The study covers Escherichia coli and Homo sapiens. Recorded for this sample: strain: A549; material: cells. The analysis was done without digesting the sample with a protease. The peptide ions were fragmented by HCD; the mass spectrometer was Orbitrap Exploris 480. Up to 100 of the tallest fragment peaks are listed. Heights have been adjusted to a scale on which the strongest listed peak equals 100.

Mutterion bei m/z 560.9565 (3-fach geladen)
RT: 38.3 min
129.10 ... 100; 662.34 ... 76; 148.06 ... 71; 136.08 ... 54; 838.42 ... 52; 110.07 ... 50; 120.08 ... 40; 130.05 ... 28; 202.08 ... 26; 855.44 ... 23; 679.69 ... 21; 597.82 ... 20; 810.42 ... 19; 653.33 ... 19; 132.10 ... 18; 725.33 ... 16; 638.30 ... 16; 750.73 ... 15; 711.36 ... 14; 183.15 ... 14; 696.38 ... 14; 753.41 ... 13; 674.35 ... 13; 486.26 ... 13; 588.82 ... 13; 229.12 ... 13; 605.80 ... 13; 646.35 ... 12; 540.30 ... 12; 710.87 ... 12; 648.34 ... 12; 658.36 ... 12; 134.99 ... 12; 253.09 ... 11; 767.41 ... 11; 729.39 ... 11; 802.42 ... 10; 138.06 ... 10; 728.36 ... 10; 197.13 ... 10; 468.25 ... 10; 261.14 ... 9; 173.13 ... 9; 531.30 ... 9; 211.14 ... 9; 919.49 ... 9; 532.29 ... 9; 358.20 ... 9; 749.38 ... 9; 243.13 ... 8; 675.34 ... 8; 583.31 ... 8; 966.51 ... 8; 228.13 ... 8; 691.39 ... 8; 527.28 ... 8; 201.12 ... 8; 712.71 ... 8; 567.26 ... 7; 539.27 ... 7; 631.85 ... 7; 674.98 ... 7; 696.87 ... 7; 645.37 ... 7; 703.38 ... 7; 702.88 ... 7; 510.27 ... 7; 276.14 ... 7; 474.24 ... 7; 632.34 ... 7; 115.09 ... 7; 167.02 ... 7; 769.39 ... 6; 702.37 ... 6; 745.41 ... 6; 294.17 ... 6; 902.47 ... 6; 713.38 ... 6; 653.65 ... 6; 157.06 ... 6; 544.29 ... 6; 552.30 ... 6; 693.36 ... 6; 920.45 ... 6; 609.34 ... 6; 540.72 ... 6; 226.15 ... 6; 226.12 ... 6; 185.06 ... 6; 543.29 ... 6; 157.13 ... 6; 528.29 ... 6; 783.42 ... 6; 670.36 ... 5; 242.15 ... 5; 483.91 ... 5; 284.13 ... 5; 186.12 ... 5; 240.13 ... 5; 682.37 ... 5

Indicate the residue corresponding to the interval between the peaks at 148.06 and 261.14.
The distance between the peaks is 113.08, which fits the residue mass of leucine or isoleucine (L/I), 113.08.

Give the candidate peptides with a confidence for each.
RHESGASIKIDEPLE
Probability correct: 99%

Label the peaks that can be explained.
148.06 is y1, 261.14 is y2, 294.17 is b2, 567.26 is b5, 284.13 is b5 2+, 638.30 is b6, 725.33 is b7, 838.42 is b8, 966.51 is b9, 540.30 is b10 2+, 597.82 is b11 2+, 662.34 is b12 2+, 710.87 is b13 2+, 767.41 is b14 2+, 130.05 is y1-H2O, 243.13 is y2-H2O, 531.30 is b10-H2O 2+, 653.33 is b12-H2O 2+, 539.27 is a5, 810.42 is a8, 486.26 is internal-KIDE, 110.07 is imm H, 711.36 is b13 2+ iso1

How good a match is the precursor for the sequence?
-0.1 ppm, based on a calculated m/z of 560.9566.

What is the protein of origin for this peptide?
Heterogeneous nuclear ribonucleoprotein K (HNRNPK, P61978, Homo sapiens), residues 414 to 428.